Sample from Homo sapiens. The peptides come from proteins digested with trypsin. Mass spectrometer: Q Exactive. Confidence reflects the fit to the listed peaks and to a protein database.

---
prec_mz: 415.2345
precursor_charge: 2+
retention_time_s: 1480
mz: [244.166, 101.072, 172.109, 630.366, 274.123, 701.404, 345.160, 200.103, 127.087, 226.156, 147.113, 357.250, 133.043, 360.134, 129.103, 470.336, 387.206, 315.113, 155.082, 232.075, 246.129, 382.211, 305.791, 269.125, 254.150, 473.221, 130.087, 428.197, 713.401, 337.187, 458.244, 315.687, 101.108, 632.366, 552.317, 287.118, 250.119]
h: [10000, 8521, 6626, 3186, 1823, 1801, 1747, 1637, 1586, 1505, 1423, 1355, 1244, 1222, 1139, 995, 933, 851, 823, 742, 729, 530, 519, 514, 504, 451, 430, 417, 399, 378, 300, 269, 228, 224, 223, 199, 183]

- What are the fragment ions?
  244.166 (y2) | 101.072 (a1) | 172.109 (a2) | 630.366 (y5) | 274.123 (internal-C(cam)L) | 701.404 (y6) | 345.160 (internal-AC(cam)L) | 200.103 (b2) | 226.156 (y2-H2O) | 147.113 (y1) | 357.250 (y3) | 133.043 (immonium C(cam)) | 360.134 (b3) | 129.103 (y1-H2O) | 470.336 (y4) | 387.206 (internal-C(cam)LL) | 232.075 (internal-AC(cam)) | 246.129 (internal-C(cam)L-CO) | 473.221 (b4) | 130.087 (y1-NH3) | 458.244 (internal-AC(cam)LL) | 315.687 (y5 2+) | 101.108 (immonium K)

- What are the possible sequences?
  (cam)-AAC(cam)LLPK, 0.90

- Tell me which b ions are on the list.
  b2, b3 and b4.